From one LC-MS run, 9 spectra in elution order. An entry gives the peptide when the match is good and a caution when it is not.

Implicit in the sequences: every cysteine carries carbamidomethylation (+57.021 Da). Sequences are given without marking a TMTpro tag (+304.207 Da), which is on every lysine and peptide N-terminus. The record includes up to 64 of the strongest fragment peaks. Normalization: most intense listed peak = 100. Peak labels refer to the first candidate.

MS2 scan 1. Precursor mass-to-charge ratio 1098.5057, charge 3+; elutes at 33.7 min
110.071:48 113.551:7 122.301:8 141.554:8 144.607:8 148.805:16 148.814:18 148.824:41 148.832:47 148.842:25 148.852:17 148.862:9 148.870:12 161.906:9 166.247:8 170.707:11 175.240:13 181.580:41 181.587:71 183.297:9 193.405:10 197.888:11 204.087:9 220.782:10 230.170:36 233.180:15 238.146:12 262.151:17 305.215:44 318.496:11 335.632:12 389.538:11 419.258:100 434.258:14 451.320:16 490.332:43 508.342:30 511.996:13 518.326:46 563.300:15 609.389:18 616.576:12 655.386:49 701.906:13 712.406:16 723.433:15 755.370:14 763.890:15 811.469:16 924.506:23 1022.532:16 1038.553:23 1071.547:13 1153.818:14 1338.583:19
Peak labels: y1 +K = 451.320, y2 +G = 508.342, y3 +T = 609.389, y4 +N = 723.433, y6 +NS = 924.506, y7 +N = 1038.553, b1 +N = 419.258, b2 +V = 518.326, b3 +H = 655.386, b4 +G = 712.406, b8 = 1071.547, a2 = 490.332, imm H = 110.071, tag ion = 305.215
Peptide: NVHGGSTNLGTNNS(+79.97)T(+79.97)PTHNNSNTGK via the M+2 peak, probability 0.15; or NVHGGSTNLGTNNS(+79.97)TPT(+79.97)HNNSNTGK via the M+2 peak, probability 0.10; or NVHGGSTNLGT(+79.97)NNS(+79.97)TPTHNNSNTGK via the M+2 peak, probability 0.10; or NVHGGSTNLGT(+79.97)NNSTPT(+79.97)HNNSNTGK via the M+2 peak, probability 0.10
Positional isomers that this scan does not fully resolve.

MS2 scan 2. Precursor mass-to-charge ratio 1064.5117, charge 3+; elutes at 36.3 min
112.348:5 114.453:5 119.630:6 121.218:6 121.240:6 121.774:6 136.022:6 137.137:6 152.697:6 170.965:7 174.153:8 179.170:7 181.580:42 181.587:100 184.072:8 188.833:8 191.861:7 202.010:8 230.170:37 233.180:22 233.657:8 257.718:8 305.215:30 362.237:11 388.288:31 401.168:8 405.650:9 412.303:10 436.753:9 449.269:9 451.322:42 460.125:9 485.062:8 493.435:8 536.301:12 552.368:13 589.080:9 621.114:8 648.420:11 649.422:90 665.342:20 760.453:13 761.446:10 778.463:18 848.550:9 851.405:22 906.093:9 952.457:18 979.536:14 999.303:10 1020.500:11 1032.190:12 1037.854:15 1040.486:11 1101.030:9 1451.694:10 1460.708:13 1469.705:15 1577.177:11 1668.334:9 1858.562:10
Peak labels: y1 +K = 451.322, y2 +T = 552.368, y3 +P = 649.422, y4 +E = 778.463, y6 +SN = 979.536, b1 +G = 362.237, b2 +S = 449.269, b3 +S = 536.301, b4 +E = 665.342, b6 +GE = 851.405, b7 +T = 952.457, y4-H2O = 760.453, y4-NH3 = 761.446, b16-H3PO4^2 = 1101.030, tag ion = 305.215
Peptide: GSSEGETSSNKES(+79.97)NESNEPTK via the M+1 peak, probability 0.35; or GSSEGETS(+79.97)SNKESNESNEPTK via the M+1 peak, probability 0.30; or GSSEGETSS(+79.97)NKESNESNEPTK via the M+1 peak, probability 0.30
Positional isomers that this scan does not fully resolve.
Protein match: EMP1-trafficking protein (PF3D7_1002100, Q8IK15)

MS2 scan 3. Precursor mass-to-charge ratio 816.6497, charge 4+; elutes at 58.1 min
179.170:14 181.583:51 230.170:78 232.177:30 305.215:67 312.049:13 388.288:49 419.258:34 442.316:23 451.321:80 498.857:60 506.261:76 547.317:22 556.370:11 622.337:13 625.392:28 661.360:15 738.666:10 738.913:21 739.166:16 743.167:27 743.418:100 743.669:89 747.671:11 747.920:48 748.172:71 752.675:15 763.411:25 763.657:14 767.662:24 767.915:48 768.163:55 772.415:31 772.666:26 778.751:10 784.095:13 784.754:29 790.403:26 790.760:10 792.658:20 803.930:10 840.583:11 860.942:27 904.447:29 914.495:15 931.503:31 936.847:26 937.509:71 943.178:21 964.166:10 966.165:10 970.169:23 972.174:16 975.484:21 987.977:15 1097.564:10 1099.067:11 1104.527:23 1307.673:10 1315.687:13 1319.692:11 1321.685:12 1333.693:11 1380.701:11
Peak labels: y1 +K = 451.321, y2^2 +K = 442.316, y3^2 +L = 498.857, y4^2 +D = 556.370, b1 +N = 419.258, b2 +Q = 547.317, b3 +N = 661.360, b4 +E = 790.403, b5 +N = 904.447, b6 +A = 975.484, b7 +E = 1104.527, b10-H3PO4^2 = 860.942, tag ion = 305.215
Peptide: NQNENAEKS(+79.97)DS(+79.97)S(+79.97)DLKK, probability 0.95
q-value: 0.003; Protein match: H/ACA ribonucleoprotein complex subunit 4, putative (PF3D7_1417500, Q8ILS0); Order taken from the database: K8-S12

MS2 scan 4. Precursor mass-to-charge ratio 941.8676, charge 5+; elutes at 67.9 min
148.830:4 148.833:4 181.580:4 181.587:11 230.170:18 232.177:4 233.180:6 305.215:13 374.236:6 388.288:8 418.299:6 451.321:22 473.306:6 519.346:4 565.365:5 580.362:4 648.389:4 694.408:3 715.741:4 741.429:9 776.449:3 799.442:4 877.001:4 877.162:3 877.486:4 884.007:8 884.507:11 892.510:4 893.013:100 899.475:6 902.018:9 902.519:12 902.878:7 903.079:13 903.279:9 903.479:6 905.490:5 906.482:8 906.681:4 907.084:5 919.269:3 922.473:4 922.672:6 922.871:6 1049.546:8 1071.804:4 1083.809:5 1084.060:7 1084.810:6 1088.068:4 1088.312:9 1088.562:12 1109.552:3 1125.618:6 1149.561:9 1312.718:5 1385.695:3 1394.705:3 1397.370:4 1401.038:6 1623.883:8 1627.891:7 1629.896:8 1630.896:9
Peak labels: y1 +K = 451.321, y2 +E = 580.362, y3 +N = 694.408, y6 +PEE = 1049.546, y7^2 +K = 741.429, b1 +L = 418.299, b2 +T = 519.346, b3 +E = 648.389, b4 +Q = 776.449, b5 +E = 905.490, b7 +EN(+0.98) = 1149.561, tag ion = 305.215
Peptide: LTEQEEN(+0.98)GT(+79.97)KES(+79.97)SEETKDDKPEENEK, probability 0.70

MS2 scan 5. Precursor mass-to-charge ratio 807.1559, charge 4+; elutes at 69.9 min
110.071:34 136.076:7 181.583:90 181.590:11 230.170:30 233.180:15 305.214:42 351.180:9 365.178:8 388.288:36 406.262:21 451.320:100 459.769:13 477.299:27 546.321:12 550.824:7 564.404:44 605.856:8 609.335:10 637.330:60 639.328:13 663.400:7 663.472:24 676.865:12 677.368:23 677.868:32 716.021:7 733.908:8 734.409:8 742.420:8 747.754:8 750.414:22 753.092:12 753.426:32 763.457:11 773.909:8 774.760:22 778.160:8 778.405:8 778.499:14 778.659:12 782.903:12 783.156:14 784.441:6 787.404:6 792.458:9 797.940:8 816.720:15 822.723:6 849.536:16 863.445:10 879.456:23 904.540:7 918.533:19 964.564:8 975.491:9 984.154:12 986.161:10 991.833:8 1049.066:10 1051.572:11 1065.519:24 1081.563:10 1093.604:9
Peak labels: y1 +K = 451.320, y2 +I = 564.404, y3 +V = 663.472, y4 +D = 778.499, y5 +A = 849.536, y6 +D = 964.564, y7 +E = 1093.604, y8^2 +K = 763.457, b1 +T = 406.262, b2 +A = 477.299, b3 +C = 637.330, b4 +I = 750.414, b5 +E = 879.456, b7 +AD = 1065.519, a3 = 609.335, imm H = 110.071, tag ion = 305.214
Peptide: TACIEADTS(+79.97)DNHKEDADVIK via the M+1 peak, probability 0.70; or TACIEADT(+79.97)SDNHKEDADVIK via the M+1 peak, probability 0.25
Positional isomers that this scan does not fully resolve.
Protein match: CRAL/TRIO domain-containing protein, putative (PF3D7_0626400, C6KTA0)

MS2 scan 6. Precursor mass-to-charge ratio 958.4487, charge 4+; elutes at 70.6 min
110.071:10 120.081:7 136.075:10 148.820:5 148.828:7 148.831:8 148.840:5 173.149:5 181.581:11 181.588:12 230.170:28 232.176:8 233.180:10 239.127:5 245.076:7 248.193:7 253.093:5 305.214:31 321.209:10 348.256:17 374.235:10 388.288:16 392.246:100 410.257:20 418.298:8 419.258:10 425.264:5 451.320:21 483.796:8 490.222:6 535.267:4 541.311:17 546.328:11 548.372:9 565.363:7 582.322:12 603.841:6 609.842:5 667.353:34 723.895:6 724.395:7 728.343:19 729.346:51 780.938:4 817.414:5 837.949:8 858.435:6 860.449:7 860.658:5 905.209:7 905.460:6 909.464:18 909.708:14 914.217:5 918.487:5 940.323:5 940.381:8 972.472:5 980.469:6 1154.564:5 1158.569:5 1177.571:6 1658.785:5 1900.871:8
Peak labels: y1 +K = 451.320, y2 +N = 565.363, y4^2 +RQ = 425.264, y6^2 +LE = 546.328, y7^2 +D = 603.841, b3^2 +KND = 483.796, b4^2 +D = 541.311, b5^2 +H = 609.842, b6^2 +D = 667.353, b7^2 +I = 723.895, b9^2 +ID = 837.949, imm H = 110.071, tag ion = 305.214, b7^2 13C = 724.395
Peptide: KNDDHDIIDEDT(+79.97)S(+79.97)NNEDLERQNK via the M+1 peak, probability 0.75; or KNDDHDIIDEDT(+79.97)S(+79.97)N(+0.98)NEDLERQNK, probability 0.15; or KNDDHDIIDEDT(+79.97)S(+79.97)NN(+0.98)EDLERQNK, probability 0.10
Either deamidation, or the instrument picked a heavier isotope.
Protein match: Uncharacterized protein (PF3D7_1025400, Q8IJF0)

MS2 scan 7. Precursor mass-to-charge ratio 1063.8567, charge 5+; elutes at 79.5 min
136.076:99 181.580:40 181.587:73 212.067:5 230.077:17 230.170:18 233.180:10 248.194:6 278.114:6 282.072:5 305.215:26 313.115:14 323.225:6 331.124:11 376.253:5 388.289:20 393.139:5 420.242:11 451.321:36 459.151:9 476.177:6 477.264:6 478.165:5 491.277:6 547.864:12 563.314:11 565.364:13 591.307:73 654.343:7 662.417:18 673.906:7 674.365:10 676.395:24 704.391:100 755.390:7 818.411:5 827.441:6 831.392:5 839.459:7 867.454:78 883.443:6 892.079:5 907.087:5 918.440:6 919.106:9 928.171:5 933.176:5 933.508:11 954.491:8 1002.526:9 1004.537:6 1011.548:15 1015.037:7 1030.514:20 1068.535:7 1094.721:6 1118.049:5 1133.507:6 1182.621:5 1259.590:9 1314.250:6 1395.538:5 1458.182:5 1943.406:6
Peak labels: y1 +K = 451.321, y2 +N = 565.364, y3 +P = 662.417, y4 +K = 1094.721, y4^2 = 547.864, y6^2 +HD = 673.906, b1 +D = 420.242, b2 +G = 477.264, b3 +N = 591.307, b4 +I = 704.391, b5 +Y = 867.454, b6 +Y = 1030.514, b8 +ND = 1259.590, y20-H3PO4^2 = 1458.182, a3 = 563.314, a4 = 676.395, a5 = 839.459, a6 = 1002.526, int. ND = 230.077, int. YN = 278.114, int. NDT-H2O = 313.115, int. NDT = 331.124, int. YND = 393.139, imm Y = 136.076, tag ion = 305.215
Peptide: DGNIYYNDTINDS(+79.97)SNDDYGEDEADDGYNS(+79.97)RDHDKPNK via the M+2 peak, probability 0.15; or DGNIYYNDTINDSS(+79.97)NDDYGEDEADDGYNS(+79.97)RDHDKPNK via the M+2 peak, probability 0.15; or DGNIYYNDT(+79.97)INDSSNDDYGEDEADDGYNS(+79.97)RDHDKPNK via the M+2 peak, probability 0.10; or DGNIYYNDTINDS(+79.97)S(+79.97)NDDYGEDEADDGYNSRDHDKPNK via the M+2 peak, probability 0.10
Positional isomers that this scan does not fully resolve.

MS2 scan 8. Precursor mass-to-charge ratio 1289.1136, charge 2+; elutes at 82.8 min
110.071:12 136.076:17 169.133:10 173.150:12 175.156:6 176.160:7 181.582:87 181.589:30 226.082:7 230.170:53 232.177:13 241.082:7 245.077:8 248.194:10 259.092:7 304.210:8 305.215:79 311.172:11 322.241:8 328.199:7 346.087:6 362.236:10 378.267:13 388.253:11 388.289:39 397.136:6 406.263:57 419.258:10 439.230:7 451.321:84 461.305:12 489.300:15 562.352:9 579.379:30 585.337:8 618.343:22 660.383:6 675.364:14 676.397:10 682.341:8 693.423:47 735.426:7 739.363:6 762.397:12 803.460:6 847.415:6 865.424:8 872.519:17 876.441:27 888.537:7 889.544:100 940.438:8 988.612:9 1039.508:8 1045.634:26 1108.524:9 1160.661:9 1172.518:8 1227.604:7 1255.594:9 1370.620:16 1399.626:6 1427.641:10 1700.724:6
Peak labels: y1 +K = 451.321, y2 +Q = 579.379, y3 +N = 693.423, y5 +PV = 889.544, y6 +V = 988.612, y7 +G = 1045.634, y8 +N(+0.98) = 1160.661, b1 +T = 406.263, b3 +M(+15.99)E = 682.341, b4 +G = 739.363, b6 +SN = 940.438, y2-NH3 = 562.352, y3-NH3 = 676.397, y5-NH3 = 872.519, b2-CH4SO = 489.300, b3-CH4SO = 618.343, b4-CH4SO = 675.364, b5-CH4SO = 762.397, b6-CH4SO = 876.441, a1 = 378.267, int. PVN = 311.172, int. PVNQ = 439.230, imm Y = 136.076, tag ion = 305.215
Peptide: TM(+15.99)EGSNY(+79.97)SFN(+0.98)GVPVNQK, probability 0.85
Protein match: Inner membrane complex protein 1f, putative (PF3D7_1351700, A0A5K1K988); Order taken from the database: M2-E3, S5-N6, Y7-F9, P13-V14

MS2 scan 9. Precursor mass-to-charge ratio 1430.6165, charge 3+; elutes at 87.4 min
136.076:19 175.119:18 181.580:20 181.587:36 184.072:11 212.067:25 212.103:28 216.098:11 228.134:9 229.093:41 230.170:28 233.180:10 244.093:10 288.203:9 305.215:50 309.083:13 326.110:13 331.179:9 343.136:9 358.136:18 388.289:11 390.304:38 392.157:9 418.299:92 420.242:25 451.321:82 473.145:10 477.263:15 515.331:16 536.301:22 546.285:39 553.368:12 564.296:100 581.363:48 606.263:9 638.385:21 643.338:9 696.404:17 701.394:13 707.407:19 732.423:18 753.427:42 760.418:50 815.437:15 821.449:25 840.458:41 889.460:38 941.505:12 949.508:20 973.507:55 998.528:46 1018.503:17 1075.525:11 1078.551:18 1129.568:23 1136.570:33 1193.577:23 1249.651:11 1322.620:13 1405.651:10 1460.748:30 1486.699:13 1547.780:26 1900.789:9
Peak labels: y1 +K = 451.321, y3 +NM = 696.404, y4 +G = 753.427, y5 +S = 840.458, y6 +T = 941.505, y7 +G = 998.528, y8 +M = 1129.568, y11 +NNE = 1486.699, b1 +L = 418.299, b2 +Y = 581.363, b3 +G = 638.385, b4-H3PO4 = 707.407, b5-H3PO4 = 821.449, b6-H3PO4 = 949.508, b7-H3PO4 = 1078.551, b8-H3PO4 = 1193.577, b9-H3PO4 = 1322.620, a1 = 390.304, a2 = 553.368, int. NNN = 343.136, int. NNE = 358.136, int. NNY = 392.157, imm Y = 136.076, tag ion = 305.215
Peptide: LYGS(+79.97)NQEDETSTNNNM(+15.99)NNNYVNNEMGTSGNMK via the M+1 peak, probability 0.99
Protein match: RNA-binding protein, putative (PF3D7_1110400, Q8IIQ7); Order taken from the database: S4-V21, N22-E24, N30-M31

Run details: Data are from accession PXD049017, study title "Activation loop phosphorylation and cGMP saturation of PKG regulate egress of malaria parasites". The origin of the sample is Plasmodium falciparum 3D7. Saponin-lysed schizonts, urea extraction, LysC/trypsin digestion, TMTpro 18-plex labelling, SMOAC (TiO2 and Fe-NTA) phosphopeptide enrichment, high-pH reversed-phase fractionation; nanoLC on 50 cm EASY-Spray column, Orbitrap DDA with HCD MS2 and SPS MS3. The proteins underwent trypsin digestion. Instrument: Orbitrap Eclipse, HCD.